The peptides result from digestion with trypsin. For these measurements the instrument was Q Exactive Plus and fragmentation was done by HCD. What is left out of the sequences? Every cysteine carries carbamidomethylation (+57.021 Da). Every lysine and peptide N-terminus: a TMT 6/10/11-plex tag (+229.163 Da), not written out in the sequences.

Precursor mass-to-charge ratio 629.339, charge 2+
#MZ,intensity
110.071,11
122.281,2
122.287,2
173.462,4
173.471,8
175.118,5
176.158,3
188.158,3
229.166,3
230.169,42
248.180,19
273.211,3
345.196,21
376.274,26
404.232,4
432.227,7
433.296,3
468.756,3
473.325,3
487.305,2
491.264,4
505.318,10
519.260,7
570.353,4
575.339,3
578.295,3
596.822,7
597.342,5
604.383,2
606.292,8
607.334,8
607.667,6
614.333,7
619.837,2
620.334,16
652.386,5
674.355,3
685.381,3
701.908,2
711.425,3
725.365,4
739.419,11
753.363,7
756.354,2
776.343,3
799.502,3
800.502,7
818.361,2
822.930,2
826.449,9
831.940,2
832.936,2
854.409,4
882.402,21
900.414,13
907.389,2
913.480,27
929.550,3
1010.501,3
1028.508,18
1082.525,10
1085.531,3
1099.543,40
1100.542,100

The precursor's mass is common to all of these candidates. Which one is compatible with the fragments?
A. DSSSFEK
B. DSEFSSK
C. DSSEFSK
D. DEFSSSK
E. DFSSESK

It is A, DSSSFEK.

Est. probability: 99%
Assignments:
230.169 cleaved tag
345.196 b1
376.274 y1
404.232 a2
432.227 b2
487.305 y2-H2O
491.264 a3
505.318 y2
519.260 b3
578.295 a4
606.292 b4
620.334 precursor-H2O^2+
652.386 y3
725.365 a5
739.419 y4
753.363 b5
826.449 y5
854.409 a6
882.402 b6
913.480 y6